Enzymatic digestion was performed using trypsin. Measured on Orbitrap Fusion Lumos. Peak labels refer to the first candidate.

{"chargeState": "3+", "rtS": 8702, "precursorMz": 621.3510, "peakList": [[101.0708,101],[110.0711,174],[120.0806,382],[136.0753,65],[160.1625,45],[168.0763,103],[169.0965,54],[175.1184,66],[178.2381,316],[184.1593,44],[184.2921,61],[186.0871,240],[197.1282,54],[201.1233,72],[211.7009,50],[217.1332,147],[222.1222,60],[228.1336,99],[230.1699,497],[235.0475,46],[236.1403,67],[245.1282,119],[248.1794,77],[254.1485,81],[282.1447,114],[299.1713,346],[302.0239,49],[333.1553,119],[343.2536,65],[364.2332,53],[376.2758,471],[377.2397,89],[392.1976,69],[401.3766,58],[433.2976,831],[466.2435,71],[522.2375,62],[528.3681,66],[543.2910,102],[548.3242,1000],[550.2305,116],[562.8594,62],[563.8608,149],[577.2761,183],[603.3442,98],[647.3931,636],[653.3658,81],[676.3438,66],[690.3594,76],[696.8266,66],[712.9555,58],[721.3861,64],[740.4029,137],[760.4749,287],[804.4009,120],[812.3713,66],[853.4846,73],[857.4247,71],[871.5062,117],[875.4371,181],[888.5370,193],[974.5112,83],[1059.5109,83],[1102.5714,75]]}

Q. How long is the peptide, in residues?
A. Residue count: 15.

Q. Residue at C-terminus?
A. Lysine, written K.

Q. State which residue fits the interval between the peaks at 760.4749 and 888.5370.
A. Here the gap is 128.0621, a match for glutamine (Q) with its residue mass of 128.0586.

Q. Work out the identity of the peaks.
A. 376.2758: y(1) | 433.2976: y(2) | 548.3242: y(3) | 647.3931: y(4) | 760.4749: y(5) | 888.5370: y(6) | 186.0871: b(2) | 299.1713: b(3) | 543.2910: b(5) | 690.3594: b(6) | 875.4371: b(8) | 974.5112: b(9) | 1102.5714: b(10) | 871.5062: y(6)-17 | 168.0763: b(2)-18 | 282.1447: b(3)-17 | 857.4247: b(8)-18 | 101.0708: a(1) | 217.1332: int(PF-28) | 228.1336: int(QV) | 245.1282: int(PF) | 333.1553: int(FGQ) | 392.1976: int(PFF) | 577.2761: int(PFFGQ) | 676.3438: int(PFFGQV) | 120.0806: imm. F | 230.1699: cleaved tag

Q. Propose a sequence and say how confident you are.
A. QGIPFFGQVQLVDGK(+229.16) (prob. 99%)

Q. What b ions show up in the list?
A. b2, b3, b5, b6, b8, b9 and b10.